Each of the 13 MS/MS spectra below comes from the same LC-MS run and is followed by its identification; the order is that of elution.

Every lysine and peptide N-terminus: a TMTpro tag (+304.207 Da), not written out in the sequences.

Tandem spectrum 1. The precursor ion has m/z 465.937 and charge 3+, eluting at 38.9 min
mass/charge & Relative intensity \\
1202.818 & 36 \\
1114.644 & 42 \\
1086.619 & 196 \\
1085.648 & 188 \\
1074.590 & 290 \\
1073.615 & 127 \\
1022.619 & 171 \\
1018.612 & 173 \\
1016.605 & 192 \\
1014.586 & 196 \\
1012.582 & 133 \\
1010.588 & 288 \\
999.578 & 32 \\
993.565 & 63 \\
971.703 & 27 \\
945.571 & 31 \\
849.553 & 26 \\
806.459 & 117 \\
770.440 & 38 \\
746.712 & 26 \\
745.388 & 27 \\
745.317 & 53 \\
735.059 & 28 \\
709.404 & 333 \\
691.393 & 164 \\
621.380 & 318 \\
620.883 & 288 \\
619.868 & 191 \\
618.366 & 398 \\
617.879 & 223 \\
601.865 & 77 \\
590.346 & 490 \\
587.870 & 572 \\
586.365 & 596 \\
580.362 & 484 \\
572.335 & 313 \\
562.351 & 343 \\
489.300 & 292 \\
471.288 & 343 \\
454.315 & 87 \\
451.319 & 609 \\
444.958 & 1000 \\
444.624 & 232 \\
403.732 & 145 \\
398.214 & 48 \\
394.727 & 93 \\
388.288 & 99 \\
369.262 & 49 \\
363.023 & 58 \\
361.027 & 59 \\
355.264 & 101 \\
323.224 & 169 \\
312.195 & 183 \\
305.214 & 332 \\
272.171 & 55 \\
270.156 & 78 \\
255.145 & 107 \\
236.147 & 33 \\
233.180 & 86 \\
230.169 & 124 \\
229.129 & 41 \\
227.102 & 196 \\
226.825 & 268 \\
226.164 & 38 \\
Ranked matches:
* PSTPEEK | almost certain, 99%
Peak assignments: 226.164: y(1)++ | 305.214: cleaved tag | 394.727: y(4)-H2O++ | 403.732: y(4)++ | 451.319: y(1)+ | 471.288: b(2)-H2O+ | 489.300: b(2)+ | 562.351: a(3)+ | 572.335: b(3)-H2O+ | 580.362: y(2)+ | 590.346: b(3)+ | 691.393: y(3)-H2O+ | 709.404: y(3)+ | 806.459: y(4)+

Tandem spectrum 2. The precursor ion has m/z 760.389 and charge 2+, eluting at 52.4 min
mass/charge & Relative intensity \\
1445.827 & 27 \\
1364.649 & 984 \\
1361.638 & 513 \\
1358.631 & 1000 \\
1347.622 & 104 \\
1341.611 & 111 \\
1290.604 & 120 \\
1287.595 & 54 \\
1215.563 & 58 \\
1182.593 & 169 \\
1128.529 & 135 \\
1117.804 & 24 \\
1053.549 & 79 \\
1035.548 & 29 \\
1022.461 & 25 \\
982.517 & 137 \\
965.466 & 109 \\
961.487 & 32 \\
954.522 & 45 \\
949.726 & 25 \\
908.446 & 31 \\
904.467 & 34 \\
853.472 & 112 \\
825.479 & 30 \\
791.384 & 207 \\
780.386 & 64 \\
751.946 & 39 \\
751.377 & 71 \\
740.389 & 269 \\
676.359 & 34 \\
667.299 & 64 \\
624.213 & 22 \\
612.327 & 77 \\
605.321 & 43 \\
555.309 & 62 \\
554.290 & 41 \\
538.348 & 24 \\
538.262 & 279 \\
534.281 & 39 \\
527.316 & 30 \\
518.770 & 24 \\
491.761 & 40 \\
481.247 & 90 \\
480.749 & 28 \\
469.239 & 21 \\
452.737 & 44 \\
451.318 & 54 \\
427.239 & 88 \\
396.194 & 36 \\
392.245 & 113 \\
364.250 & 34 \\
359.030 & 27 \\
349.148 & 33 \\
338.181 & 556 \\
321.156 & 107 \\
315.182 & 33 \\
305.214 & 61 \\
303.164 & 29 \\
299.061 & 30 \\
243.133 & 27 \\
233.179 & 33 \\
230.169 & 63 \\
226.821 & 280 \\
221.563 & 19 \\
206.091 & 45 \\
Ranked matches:
* SYGQLEAEYR | almost certain, 99%
Peak assignments: 305.214: cleaved tag | 321.156: y(2)-NH3+ | 338.181: y(2)+ | 349.148: internal-YGQ | 364.250: a(1)+ | 392.245: b(1)+ | 527.316: a(2)+ | 538.262: y(4)+ | 555.309: b(2)+ | 612.327: b(3)+ | 667.299: y(5)+ | 740.389: b(4)+ | 751.377: p-H2O++ | 780.386: y(6)+ | 825.479: a(5)+ | 853.472: b(5)+ | 908.446: y(7)+ | 954.522: a(6)+ | 965.466: y(8)+ | 982.517: b(6)+ | 1035.548: b(7)-H2O+ | 1053.549: b(7)+ | 1128.529: y(9)+ | 1182.593: b(8)+

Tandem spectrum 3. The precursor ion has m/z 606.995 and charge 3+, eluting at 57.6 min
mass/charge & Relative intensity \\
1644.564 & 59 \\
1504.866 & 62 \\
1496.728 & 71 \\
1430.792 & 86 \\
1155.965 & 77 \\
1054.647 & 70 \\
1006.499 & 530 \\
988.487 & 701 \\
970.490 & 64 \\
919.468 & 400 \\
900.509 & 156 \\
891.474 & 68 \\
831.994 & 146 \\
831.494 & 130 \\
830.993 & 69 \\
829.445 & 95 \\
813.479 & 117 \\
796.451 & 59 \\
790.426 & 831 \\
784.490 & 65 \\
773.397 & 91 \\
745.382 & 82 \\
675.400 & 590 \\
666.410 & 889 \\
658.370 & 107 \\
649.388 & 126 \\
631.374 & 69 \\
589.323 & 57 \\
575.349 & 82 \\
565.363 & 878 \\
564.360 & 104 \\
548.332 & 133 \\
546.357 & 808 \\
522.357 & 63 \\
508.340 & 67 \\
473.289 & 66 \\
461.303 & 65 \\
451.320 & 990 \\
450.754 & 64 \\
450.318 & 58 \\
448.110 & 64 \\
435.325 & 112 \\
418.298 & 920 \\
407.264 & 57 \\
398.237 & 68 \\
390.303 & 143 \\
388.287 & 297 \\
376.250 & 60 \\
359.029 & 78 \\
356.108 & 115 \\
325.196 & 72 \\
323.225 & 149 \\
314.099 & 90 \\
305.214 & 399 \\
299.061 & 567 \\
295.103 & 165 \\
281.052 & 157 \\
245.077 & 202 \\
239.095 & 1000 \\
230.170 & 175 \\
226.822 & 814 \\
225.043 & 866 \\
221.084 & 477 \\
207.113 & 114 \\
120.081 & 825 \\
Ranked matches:
* LQEDESFTNK | almost certain, 99%
Peak assignments: 120.081: imm F | 245.077: internal-ED | 305.214: cleaved tag | 325.196: y(3)-NH3++ | 390.303: a(1)+ | 398.237: y(4)-H2O++ | 418.298: b(1)+ | 450.754: y(5)++ | 451.320: y(1)+ | 546.357: b(2)+ | 548.332: y(2)-NH3+ | 565.363: y(2)+ | 649.388: y(3)-NH3+ | 658.370: b(3)-NH3+ | 666.410: y(3)+ | 675.400: b(3)+ | 773.397: b(4)-NH3+ | 790.426: b(4)+ | 796.451: y(4)-NH3+ | 813.479: y(4)+ | 891.474: a(5)+ | 900.509: y(5)+ | 919.468: b(5)+ | 988.487: b(6)-H2O+ | 1006.499: b(6)+

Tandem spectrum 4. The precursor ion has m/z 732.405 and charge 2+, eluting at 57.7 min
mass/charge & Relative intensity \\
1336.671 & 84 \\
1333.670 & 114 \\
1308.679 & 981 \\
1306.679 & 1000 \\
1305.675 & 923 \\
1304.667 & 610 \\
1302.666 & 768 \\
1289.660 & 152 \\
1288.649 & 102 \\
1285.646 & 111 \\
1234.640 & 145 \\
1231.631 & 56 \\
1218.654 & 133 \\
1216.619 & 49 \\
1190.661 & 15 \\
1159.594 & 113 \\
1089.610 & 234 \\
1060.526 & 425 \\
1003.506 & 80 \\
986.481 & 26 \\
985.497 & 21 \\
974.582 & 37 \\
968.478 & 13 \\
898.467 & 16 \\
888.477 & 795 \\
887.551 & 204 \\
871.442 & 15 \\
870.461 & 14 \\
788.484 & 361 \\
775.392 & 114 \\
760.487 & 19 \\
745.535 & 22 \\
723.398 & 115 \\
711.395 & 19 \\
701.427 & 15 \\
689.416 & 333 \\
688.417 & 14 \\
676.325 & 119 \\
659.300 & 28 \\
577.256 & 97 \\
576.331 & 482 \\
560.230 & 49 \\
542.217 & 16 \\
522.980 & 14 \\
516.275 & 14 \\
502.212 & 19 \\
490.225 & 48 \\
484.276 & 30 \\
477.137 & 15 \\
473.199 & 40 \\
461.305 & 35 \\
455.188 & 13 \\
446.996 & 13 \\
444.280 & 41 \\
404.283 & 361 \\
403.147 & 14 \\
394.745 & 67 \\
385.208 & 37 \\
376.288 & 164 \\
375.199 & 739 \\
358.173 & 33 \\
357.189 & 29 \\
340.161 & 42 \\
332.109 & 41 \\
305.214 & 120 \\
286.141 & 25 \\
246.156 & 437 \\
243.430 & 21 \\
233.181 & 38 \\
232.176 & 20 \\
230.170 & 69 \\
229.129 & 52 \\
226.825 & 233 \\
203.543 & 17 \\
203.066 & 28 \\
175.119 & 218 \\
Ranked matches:
* VGDIVVSDEAR | almost certain, 99%
Peak assignments: 175.119: y(1)+ | 203.066: internal-SD | 229.129: y(2)-NH3+ | 246.156: y(2)+ | 286.141: internal-GDI | 305.214: cleaved tag | 332.109: internal-SDE | 357.189: y(3)-H2O+ | 358.173: y(3)-NH3+ | 375.199: y(3)+ | 376.288: a(1)+ | 385.208: internal-GDIV | 403.147: internal-SDEA | 404.283: b(1)+ | 461.305: b(2)+ | 473.199: y(4)-NH3+ | 490.225: y(4)+ | 560.230: y(5)-NH3+ | 576.331: b(3)+ | 577.256: y(5)+ | 659.300: y(6)-NH3+ | 676.325: y(6)+ | 689.416: b(4)+ | 723.398: p-H2O++ | 760.487: a(5)+ | 775.392: y(7)+ | 788.484: b(5)+ | 870.461: y(8)-H2O+ | 887.551: b(6)+ | 888.477: y(8)+ | 974.582: b(7)+ | 985.497: y(9)-H2O+ | 986.481: y(9)-NH3+ | 1003.506: y(9)+ | 1060.526: y(10)+ | 1089.610: b(8)+ | 1190.661: a(9)+ | 1218.654: b(9)+

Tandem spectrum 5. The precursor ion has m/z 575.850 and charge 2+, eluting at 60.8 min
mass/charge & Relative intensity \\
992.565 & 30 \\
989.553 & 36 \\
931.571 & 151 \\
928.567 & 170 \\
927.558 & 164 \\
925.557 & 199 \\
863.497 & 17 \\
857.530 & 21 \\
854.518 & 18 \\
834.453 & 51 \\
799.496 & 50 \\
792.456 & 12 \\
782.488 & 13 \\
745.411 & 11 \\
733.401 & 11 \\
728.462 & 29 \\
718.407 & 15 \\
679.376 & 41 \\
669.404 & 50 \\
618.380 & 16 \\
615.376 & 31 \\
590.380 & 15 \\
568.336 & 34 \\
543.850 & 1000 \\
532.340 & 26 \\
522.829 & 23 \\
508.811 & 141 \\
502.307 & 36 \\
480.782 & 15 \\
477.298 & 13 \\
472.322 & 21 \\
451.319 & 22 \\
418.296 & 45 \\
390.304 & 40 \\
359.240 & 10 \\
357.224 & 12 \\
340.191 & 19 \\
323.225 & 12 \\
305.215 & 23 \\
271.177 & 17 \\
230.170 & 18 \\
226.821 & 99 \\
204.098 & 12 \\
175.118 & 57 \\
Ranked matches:
* IGGM(ox)LALR | highly likely, 90%
Peak assignments: 175.118: y(1)+ | 271.177: y(2)-NH3+ | 305.215: cleaved tag | 359.240: y(3)+ | 390.304: a(1)+ | 418.296: b(1)+ | 472.322: y(4)+ | 532.340: b(3)+ | 543.850: p-CH4SO++ | 615.376: b(4)-CH4SO+ | 669.404: y(7)-CH4SO+ | 679.376: b(4)+ | 728.462: b(5)-CH4SO+ | 733.401: y(7)+ | 792.456: b(5)+ | 799.496: b(6)-CH4SO+ | 863.497: b(6)+

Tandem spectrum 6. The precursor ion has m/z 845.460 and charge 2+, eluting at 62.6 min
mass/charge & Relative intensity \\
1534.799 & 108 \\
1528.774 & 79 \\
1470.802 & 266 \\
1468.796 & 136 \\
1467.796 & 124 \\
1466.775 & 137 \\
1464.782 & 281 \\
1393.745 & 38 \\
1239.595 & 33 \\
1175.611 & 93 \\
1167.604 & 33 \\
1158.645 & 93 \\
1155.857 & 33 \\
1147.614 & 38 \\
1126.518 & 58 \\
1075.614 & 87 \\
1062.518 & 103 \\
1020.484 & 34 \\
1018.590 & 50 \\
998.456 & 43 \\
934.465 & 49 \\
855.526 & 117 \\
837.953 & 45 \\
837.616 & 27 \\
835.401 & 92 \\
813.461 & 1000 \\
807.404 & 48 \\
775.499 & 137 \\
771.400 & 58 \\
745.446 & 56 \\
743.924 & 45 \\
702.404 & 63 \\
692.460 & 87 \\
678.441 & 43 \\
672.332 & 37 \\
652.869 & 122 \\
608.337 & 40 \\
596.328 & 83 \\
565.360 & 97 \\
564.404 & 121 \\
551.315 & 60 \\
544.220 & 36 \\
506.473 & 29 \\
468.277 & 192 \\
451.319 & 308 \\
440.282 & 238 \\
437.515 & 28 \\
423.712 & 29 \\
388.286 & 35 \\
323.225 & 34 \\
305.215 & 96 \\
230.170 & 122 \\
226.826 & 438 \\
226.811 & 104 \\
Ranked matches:
* YM(ox)GYYQLK | almost certain, 99%
Peak assignments: 305.215: cleaved tag | 440.282: a(1)+ | 451.319: y(1)+ | 468.277: b(1)+ | 551.315: b(2)-CH4SO+ | 564.404: y(2)+ | 608.337: b(3)-CH4SO+ | 672.332: b(3)+ | 692.460: y(3)+ | 771.400: b(4)-CH4SO+ | 807.404: a(4)+ | 813.461: p-CH4SO++ | 835.401: b(4)+ | 855.526: y(4)+ | 934.465: b(5)-CH4SO+ | 998.456: b(5)+ | 1018.590: y(5)+ | 1062.518: b(6)-CH4SO+ | 1075.614: y(6)+ | 1126.518: b(6)+ | 1158.645: y(7)-CH4SO+ | 1175.611: b(7)-CH4SO+ | 1239.595: b(7)+

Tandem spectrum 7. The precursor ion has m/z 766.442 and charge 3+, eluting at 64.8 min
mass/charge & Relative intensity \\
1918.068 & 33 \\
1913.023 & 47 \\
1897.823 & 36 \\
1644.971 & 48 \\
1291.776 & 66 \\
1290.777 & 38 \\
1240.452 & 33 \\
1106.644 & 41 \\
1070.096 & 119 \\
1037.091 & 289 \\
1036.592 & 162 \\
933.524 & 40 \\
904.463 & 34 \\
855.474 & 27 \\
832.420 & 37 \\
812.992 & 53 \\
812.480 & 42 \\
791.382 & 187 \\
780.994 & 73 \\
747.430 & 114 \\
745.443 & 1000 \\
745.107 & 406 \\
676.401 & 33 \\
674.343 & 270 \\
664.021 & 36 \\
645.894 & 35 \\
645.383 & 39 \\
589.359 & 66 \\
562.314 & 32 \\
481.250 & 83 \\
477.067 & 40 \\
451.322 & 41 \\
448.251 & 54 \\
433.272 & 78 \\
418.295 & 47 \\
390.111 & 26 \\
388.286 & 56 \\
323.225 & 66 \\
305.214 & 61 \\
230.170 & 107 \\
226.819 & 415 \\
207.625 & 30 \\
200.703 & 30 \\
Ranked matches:
* QGVSALM(ox)ALKPETATR | almost certain, 99%
Peak assignments: 305.214: cleaved tag | 433.272: b(1)+ | 448.251: y(4)+ | 589.359: b(3)+ | 645.894: y(9)++ | 674.343: y(6)+ | 676.401: b(4)+ | 745.107: p-CH4SO+++ | 745.443: p-CH4SO+++ 13C | 747.430: b(5)+ | 812.480: b(10)++ | 1106.644: y(7)+ | 1290.777: y(9)+

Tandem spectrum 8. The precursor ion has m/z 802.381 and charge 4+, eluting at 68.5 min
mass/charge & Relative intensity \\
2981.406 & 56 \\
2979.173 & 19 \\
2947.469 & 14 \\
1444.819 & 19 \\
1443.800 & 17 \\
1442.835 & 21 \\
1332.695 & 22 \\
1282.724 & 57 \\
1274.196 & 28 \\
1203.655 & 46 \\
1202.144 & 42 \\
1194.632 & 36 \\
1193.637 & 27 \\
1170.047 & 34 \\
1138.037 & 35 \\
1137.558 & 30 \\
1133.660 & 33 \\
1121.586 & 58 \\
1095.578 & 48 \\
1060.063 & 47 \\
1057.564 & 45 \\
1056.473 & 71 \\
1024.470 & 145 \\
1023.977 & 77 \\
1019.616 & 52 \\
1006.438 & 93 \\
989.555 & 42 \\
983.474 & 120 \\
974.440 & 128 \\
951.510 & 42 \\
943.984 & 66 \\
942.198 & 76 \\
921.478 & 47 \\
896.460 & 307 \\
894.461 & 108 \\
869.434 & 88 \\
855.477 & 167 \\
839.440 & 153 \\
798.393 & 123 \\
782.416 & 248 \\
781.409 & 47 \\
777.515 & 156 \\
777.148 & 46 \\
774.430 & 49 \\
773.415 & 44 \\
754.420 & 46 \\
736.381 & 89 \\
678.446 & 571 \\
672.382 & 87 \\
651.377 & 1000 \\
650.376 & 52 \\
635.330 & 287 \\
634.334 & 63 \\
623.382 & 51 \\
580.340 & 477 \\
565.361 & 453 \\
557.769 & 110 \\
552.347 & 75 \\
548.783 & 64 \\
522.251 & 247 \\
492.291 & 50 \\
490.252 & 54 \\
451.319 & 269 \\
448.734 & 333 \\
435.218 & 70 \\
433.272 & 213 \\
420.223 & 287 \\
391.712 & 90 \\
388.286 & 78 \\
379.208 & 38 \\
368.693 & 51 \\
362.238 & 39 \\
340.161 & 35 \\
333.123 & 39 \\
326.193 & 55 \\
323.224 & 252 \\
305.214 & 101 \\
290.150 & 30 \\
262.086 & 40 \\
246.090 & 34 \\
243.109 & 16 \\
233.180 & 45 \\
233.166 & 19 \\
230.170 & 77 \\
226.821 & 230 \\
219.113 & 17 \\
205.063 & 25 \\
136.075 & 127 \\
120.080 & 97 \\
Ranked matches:
* SNEYANLVGGERYEPDEENPM(ox)LGFR | highly likely, 90%
Peak assignments: 120.080: imm F | 136.075: imm Y | 305.214: cleaved tag | 368.693: y(6)++ | 379.208: y(3)+ | 492.291: y(4)+ | 635.330: b(3)+ | 672.382: y(6)-CH4SO+ | 736.381: y(6)+ | 798.393: b(4)+ | 869.434: b(5)+ | 974.440: y(17)-CH4SO++ | 983.474: b(6)+ | 1006.438: y(17)++ | 1170.047: b(18)-H2O++

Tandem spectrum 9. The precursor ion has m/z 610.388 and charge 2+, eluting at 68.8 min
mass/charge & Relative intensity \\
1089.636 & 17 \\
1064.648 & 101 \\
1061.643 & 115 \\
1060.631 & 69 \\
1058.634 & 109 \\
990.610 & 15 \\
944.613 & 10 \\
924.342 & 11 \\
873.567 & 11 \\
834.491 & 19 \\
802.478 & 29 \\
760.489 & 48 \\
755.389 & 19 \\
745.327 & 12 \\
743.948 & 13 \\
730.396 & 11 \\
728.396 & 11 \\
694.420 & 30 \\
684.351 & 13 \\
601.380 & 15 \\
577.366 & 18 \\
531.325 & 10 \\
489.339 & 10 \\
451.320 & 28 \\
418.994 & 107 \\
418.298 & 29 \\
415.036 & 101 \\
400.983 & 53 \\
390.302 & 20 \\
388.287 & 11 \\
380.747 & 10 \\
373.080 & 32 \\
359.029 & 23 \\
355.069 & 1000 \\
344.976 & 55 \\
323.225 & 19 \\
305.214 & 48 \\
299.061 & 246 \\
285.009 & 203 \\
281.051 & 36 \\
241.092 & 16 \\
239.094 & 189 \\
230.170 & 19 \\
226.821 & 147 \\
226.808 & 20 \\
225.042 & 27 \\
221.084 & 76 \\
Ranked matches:
* ILSAAIATR | highly likely, 90%
Peak assignments: 305.214: cleaved tag | 390.302: a(1)+ | 418.298: b(1)+ | 531.325: y(5)+ | 601.380: p-H2O++ | 760.489: b(5)+ | 802.478: y(8)+ | 873.567: b(6)+ | 944.613: b(7)+

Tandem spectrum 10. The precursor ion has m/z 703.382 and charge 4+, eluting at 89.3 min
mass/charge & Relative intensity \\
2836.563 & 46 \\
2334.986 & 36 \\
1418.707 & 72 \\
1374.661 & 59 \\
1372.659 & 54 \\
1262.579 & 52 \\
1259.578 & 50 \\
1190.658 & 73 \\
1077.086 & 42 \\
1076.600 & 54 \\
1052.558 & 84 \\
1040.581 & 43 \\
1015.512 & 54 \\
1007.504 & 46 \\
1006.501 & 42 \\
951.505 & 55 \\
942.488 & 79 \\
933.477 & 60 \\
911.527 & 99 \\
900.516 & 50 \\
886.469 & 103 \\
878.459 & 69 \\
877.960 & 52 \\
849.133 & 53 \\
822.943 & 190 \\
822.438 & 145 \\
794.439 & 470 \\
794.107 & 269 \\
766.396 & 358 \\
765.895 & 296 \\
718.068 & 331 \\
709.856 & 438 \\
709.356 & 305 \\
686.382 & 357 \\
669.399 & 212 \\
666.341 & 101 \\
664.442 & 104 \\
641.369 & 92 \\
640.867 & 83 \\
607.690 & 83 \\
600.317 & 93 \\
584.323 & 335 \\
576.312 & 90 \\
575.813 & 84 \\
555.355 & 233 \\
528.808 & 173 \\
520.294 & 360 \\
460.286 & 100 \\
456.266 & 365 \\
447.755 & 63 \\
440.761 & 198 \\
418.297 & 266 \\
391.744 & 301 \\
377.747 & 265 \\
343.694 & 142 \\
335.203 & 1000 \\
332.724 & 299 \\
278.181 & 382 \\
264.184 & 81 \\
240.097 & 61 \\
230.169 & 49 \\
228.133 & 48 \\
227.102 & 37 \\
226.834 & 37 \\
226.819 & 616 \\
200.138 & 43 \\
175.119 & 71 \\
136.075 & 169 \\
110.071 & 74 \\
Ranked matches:
* LHNIEQQLLSMFGDTDGKR | almost certain, 99%
Peak assignments: 110.071: imm H | 175.119: y(1)+ | 200.138: internal-NI-CO | 228.133: internal-NI | 278.181: b(2)++ | 332.724: y(3)++ | 335.203: b(3)++ | 391.744: b(4)++ | 418.297: b(1)+ | 440.761: y(5)++ | 447.755: b(5)-NH3++ | 456.266: b(5)++ | 520.294: b(6)++ | 555.355: b(2)+ | 575.813: b(7)-NH3++ | 576.312: b(7)-NH3++ 13C | 584.323: b(7)++ | 600.317: y(8)++ | 640.867: b(8)++ | 641.369: b(8)++ 13C | 664.442: y(3)+ | 669.399: b(3)+ | 709.356: y(10)++ | 709.856: y(10)++ 13C | 765.895: y(11)++ | 766.396: y(11)++ 13C | 822.438: y(12)++ | 822.943: y(12)++ 13C | 877.960: y(13)-NH3++ | 878.459: y(13)-NH3++ 13C | 886.469: y(13)++ | 911.527: b(5)+ | 1006.501: y(15)-NH3++ | 1052.558: y(7)+

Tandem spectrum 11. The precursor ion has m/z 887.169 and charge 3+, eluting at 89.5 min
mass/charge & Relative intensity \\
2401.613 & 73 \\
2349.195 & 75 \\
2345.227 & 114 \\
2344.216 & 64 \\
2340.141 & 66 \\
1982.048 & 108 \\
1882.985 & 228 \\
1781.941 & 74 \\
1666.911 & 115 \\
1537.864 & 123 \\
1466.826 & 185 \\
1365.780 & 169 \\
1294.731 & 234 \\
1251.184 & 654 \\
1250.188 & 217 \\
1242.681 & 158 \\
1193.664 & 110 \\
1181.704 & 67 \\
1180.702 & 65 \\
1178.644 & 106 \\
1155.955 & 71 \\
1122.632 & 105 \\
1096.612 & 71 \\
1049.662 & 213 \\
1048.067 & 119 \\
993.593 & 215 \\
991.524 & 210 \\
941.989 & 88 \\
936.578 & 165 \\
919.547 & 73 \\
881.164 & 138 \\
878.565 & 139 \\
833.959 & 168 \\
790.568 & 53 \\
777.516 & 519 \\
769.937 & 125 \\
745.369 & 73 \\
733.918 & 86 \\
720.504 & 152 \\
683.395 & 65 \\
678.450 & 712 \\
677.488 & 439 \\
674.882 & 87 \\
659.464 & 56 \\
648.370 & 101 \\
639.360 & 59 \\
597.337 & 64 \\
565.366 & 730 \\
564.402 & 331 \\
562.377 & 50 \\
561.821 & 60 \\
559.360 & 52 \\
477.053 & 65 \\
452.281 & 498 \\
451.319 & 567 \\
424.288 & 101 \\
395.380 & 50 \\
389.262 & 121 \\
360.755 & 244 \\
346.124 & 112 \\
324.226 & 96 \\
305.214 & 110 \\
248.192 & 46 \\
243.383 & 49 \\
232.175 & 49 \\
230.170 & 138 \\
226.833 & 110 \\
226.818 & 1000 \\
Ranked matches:
* FLIVTDEATANMLTDKLR | almost certain, 99%
Peak assignments: 305.214: cleaved tag | 346.124: internal-TDE | 360.755: y(3)++ | 424.288: a(1)+ | 452.281: b(1)+ | 565.366: b(2)+ | 639.360: y(8)-NH3++ | 674.882: y(9)-NH3++ | 678.450: b(3)+ | 683.395: y(9)++ | 720.504: y(3)+ | 733.918: y(10)++ | 777.516: b(4)+ | 833.959: y(12)++ | 878.565: b(5)+ | 881.164: p-H2O+++ | 919.547: y(5)-NH3+ | 936.578: y(5)+ | 941.989: y(14)++ | 991.524: y(15)++ | 993.593: b(6)+ | 1048.067: y(16)++ | 1049.662: y(6)+ | 1122.632: b(7)+ | 1180.702: y(7)+ | 1181.704: y(7)+ 13C | 1193.664: b(8)+ | 1466.826: y(10)+ | 1537.864: y(11)+ | 1666.911: y(12)+ | 1781.941: y(13)+ | 1882.985: y(14)+ | 1982.048: y(15)+

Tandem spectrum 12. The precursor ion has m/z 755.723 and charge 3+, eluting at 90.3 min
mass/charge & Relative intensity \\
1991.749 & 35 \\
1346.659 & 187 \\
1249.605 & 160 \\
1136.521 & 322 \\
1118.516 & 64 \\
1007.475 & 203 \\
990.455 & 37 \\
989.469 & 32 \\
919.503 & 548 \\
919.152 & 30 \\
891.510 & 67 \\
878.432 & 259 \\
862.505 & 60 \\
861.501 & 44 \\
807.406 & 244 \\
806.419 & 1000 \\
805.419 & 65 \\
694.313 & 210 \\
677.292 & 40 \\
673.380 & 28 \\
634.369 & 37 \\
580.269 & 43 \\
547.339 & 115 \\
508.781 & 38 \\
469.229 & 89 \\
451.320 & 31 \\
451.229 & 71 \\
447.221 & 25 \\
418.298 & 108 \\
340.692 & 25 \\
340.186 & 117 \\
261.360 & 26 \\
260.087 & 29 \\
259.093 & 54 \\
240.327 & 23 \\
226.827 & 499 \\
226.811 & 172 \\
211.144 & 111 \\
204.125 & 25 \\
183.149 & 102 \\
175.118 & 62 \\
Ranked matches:
* LESGDLPLEEALNEFER | almost certain, 99%
Peak assignments: 175.118: y(1)+ | 183.149: internal-LP-CO | 211.144: internal-LP | 259.093: internal-EE | 260.087: internal-SGD | 340.186: internal-PLE | 418.298: b(1)+ | 451.229: y(3)+ | 469.229: internal-PLEE | 547.339: b(2)+ | 580.269: y(4)+ | 634.369: b(3)+ | 673.380: b(4)-H2O+ | 677.292: y(5)-NH3+ | 694.313: y(5)+ | 806.419: b(5)+ | 807.406: y(6)+ | 878.432: y(7)+ | 891.510: a(6)+ | 919.503: b(6)+ | 989.469: y(8)-H2O+ | 990.455: y(8)-NH3+ | 1007.475: y(8)+ | 1118.516: y(9)-H2O+ | 1136.521: y(9)+ | 1249.605: y(10)+ | 1346.659: y(11)+

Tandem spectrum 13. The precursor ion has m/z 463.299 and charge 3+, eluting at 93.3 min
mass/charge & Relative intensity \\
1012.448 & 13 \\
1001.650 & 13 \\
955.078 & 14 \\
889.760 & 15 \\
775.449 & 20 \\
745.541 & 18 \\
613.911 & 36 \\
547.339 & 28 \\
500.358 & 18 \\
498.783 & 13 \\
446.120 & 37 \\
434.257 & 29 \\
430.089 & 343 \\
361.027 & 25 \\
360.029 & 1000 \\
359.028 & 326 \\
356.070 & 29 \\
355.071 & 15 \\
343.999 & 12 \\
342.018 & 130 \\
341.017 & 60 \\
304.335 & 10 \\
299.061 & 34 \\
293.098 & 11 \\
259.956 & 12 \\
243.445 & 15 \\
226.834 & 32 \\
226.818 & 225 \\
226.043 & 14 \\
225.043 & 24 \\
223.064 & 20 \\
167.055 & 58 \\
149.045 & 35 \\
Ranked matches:
* ELLDLLVLR | highly likely, 90%
Peak assignments: 434.257: b(1)+ | 500.358: y(4)+ | 547.339: b(2)+ | 775.449: b(4)+

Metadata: Protease used: trypsin. MS/MS acquired on Orbitrap Fusion Lumos.